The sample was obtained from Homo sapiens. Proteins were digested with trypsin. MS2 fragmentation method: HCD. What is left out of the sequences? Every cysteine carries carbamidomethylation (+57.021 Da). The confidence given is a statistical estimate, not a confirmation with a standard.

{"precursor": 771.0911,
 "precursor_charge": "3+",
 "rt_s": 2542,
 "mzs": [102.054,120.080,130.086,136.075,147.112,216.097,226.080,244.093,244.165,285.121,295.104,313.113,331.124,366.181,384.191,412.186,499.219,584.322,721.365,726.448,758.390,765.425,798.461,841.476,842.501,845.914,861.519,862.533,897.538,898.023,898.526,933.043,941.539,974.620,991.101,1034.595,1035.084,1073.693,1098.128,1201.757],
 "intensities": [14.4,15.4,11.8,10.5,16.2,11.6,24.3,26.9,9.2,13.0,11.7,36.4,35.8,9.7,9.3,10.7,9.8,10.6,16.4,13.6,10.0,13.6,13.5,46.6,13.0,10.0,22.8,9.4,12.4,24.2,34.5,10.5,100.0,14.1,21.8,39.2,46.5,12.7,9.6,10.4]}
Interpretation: ENSVSITEHLQVITTLRTAAK (fairly high, 90%)
Modified residues: none | Molecular formula: C99H171N29O34 | Calculated monoisotopic mass: 2310.2543 Da | Error: -1.2 ppm | Bond coverage: 7 of 20 | From protein: Ankycorbin (RAI14, Q9P0K7) | Position in protein: 725-745 | Organism: Homo sapiens | Neutral mass: 2310.251 Da | Order not fixed by the main ion series: E1-N2, T7-I13, T14-A20
Matched peaks: 102.054 [a1], 130.086 [y1-NH3], 147.112 [y1], 216.097 [a2], 226.080 [b2-H2O], 244.093 [b2], 313.113 [b3-H2O], 331.124 [b3], 412.186 [b4-H2O], 499.219 [b5-H2O], 765.425 [precursor-NH3^3], 841.476 [y15^2], 861.519 [y8], 898.023 [y16^2], 898.526 [y16^2+i], 941.539 [y17^2], 1034.595 [y19^2]